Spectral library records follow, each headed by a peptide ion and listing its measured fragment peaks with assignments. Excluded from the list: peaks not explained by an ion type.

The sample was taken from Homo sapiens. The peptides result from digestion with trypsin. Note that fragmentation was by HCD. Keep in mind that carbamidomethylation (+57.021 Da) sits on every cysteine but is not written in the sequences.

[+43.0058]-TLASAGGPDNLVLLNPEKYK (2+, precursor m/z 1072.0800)
212.102 Th / 108 <internal-NP>
240.134 Th / 1000 <b2-H2O>
258.145 Th / 616 <b2>
292.165 Th / 61 <y2-H2O>
310.176 Th / 112 <y2>
311.168 Th / 60 <b3-H2O>
325.185 Th / 55 <internal-LNP>
329.181 Th / 667 <b3>
337.184 Th / 84 <internal-PEK-H2O>
355.196 Th / 408 <internal-PEK>
398.204 Th / 516 <b4-H2O>
416.214 Th / 107 <b4>
438.274 Th / 98 <y3>
440.216 Th / 62 <internal-PDNL>
469.241 Th / 356 <b5-H2O>
518.263 Th / 131 <internal-PEKY>
601.301 Th / 74 <b7>
664.366 Th / 644 <y5>
778.405 Th / 431 <y6>
891.492 Th / 397 <y7>
1004.580 Th / 463 <y8>
1103.647 Th / 208 <y9>
1656.893 Th / 294 <y15>
1815.962 Th / 77 <b18-H2O>
Est. probability: 90%

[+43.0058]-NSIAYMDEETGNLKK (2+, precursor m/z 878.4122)
129.102 Th / 1000 <y1-H2O>
130.086 Th / 118 <y1-NH3>
136.076 Th / 562 <immonium Y>
147.112 Th / 269 <y1>
158.056 Th / 370 <b1>
172.072 Th / 77 <internal-GN>
173.128 Th / 304 <internal-SI-CO>
201.123 Th / 229 <internal-SI>
207.112 Th / 68 <internal-AY-CO>
227.078 Th / 826 <b2-H2O>
235.106 Th / 103 <internal-AY>
245.088 Th / 939 <b2>
275.209 Th / 88 <y2>
330.178 Th / 88 <a3>
340.162 Th / 729 <b3-H2O>
341.147 Th / 104 <b3-NH3>
358.171 Th / 801 <b3>
376.117 Th / 64 <internal-MDE>
386.205 Th / 109 <internal-TGNL>
412.188 Th / 67 <b4-NH3>
429.208 Th / 582 <b4>
559.359 Th / 123 <y5>
660.409 Th / 342 <y6>
772.420 Th / 519 <y7-NH3>
789.454 Th / 98 <y7>
918.487 Th / 266 <y8>
1033.518 Th / 371 <y9>
1164.549 Th / 567 <y10>
1327.622 Th / 384 <y11>
1398.649 Th / 496 <y12>
Est. probability: 99%

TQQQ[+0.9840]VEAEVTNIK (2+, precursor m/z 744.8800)
147.112 Th / 84 <y1>
212.105 Th / 96 <b2-H2O>
230.114 Th / 1000 <b2>
258.109 Th / 146 <internal-QQ[+0.9840]>
260.197 Th / 69 <y2>
341.147 Th / 77 <b3-NH3>
357.178 Th / 116 <internal-QQ[+0.9840]V>
358.172 Th / 265 <b3>
374.242 Th / 108 <y3>
475.293 Th / 387 <y4>
487.217 Th / 272 <b4>
574.354 Th / 242 <y5>
586.285 Th / 123 <b5>
703.399 Th / 318 <y6>
774.439 Th / 521 <y7>
903.481 Th / 868 <y8>
1002.555 Th / 704 <y9>
1131.588 Th / 455 <y10>
1242.617 Th / 109 <y11-NH3>
1259.646 Th / 368 <y11>
Est. probability: 99%